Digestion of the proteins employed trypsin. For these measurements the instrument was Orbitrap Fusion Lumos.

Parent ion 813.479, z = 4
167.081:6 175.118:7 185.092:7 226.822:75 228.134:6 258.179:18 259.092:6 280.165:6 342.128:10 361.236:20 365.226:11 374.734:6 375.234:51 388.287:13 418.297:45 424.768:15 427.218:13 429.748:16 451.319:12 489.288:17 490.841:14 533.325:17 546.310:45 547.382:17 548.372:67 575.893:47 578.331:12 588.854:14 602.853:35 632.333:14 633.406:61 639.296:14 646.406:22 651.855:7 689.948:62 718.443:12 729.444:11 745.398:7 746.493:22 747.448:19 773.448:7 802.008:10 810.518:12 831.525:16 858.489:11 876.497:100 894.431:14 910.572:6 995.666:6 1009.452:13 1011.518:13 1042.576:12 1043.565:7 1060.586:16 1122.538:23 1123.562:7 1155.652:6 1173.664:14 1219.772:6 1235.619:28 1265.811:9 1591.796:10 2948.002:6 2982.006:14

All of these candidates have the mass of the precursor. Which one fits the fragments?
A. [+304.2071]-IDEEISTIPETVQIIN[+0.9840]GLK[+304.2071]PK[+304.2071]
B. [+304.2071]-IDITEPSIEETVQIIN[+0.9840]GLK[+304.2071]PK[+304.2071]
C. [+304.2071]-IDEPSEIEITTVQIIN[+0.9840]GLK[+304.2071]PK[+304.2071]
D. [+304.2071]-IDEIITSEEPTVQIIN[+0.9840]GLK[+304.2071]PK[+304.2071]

B - [+304.2071]-IDITEPSIEETVQIIN[+0.9840]GLK[+304.2071]PK[+304.2071].

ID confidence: 99%
Interpreted peaks:
876.497 b5
548.372 y2
689.948 y7^2
633.406 y6^2
575.893 y5^2
418.297 b1
746.493 y8^2
646.406 b3
747.448 b4
547.382 y4^2
533.325 b2
1060.586 b7
1173.664 b8
490.841 y3^2
427.218 int EPSI
810.518 y9^2
718.443 int N[+0.9840]GLK[+304.2071]
1042.576 b7-H2O
451.319 y1
729.444 b4-H2O
858.489 b5-H2O
802.008 y9-NH3^2
1265.811 y6
185.092 int PS
1155.652 b8-H2O
259.092 int EE
167.081 int PS-H2O
228.134 int VQ
910.572 y11^2